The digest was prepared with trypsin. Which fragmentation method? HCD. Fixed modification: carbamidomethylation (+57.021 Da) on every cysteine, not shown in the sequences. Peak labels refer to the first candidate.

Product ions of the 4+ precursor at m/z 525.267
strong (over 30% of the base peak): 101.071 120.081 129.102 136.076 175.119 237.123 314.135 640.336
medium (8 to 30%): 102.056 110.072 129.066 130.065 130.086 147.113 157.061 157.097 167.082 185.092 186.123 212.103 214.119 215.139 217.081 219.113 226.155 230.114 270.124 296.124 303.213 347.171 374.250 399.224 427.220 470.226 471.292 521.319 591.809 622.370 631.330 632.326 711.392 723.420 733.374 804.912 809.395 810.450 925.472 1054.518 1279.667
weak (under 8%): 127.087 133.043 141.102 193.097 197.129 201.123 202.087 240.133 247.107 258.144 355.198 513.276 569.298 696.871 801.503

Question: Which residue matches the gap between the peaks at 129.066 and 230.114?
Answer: The interval measures 101.048 and matches threonine (T), residue mass 101.048.

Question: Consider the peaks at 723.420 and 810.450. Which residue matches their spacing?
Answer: The observed gap, 87.030, agrees with the residue mass of serine (S), 87.032.

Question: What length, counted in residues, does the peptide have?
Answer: Number of residues: 19.

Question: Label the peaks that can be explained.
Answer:
* 175.119 = y1 +R
* 303.213 = y2 +K
* 374.250 = y3 +A
* 521.319 = y4 +F
* 622.370 = y5 +T
* 723.420 = y6 +T
* 810.450 = y7 +S
* 925.472 = y8 +D
* 1054.518 = y9 +E
* 591.809 = y10(2+) +K
* 1279.667 = y11 +P
* 640.336 = y11(2+)
* 427.220 = y11(3+)
* 696.871 = y12(2+) +I
* 804.912 = y14(2+) +SE
* 569.298 = y15(3+) +P
* 129.066 = b2 +GA
* 230.114 = b3 +T
* 631.330 = y11-H2O(2+)
* 212.103 = b3-H2O
* 101.071 = a2
* 157.097 = internal PS-CO
* 167.082 = internal PS-H2O
* 185.092 = internal PS
* 217.081 = internal SE
* 219.113 = internal FA
* 226.155 = internal PK
* 240.133 = internal KE-H2O
* 258.144 = internal KE
* 296.124 = internal PSE-H2O
* 314.135 = internal PSE
* 355.198 = internal PKE
* 470.226 = internal PKED
* 102.056 = imm. E
* 120.081 = imm. F
* 136.076 = imm. Y

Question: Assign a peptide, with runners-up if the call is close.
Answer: GATYPSEIPKEDSTTFAKR
ID confidence: 0.99
Other possibilities: none

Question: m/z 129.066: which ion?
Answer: Assignment for m/z 129.066: b2, i.e. the first 2 residues (GA), charge 1+.

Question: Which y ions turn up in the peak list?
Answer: y1, y2, y3, y4, y5, y6, y7, y8, y9, y10, y11, y12, y14 and y15.

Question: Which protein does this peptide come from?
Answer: LIM domain only protein 7 (LMO7, Q8WWI1), residues 835 to 853.

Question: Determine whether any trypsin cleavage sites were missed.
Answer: Count: 2. Location: after K10 and K18.